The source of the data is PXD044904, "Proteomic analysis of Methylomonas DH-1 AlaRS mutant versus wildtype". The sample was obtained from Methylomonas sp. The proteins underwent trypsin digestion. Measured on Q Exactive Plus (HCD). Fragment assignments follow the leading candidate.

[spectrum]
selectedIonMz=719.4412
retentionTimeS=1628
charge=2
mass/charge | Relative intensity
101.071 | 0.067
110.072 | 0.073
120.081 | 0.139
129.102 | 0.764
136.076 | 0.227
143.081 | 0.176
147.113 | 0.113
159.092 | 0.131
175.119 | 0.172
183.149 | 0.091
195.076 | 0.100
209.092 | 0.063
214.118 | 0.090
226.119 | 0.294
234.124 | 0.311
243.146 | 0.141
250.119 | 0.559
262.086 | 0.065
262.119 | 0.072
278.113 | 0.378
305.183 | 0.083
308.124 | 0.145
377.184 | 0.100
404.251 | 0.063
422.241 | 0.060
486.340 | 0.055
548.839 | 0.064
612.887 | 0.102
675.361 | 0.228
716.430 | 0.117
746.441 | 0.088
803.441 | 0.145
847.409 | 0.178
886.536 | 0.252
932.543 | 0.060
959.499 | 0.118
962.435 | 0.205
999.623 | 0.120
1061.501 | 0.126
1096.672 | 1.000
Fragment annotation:
175.119: y1
486.340: y4
716.430: y6
886.536: y8
999.623: y9
1096.672: y10
548.839: y10 2+
612.887: y11 2+
214.118: b2
422.241: b4-NH3
First choice: VNKPLGITEVVLR
Posterior probability: 99%
Mass error: -2.5 ppm; Intensity explained: 28%; Neutral mass: 1436.868 Da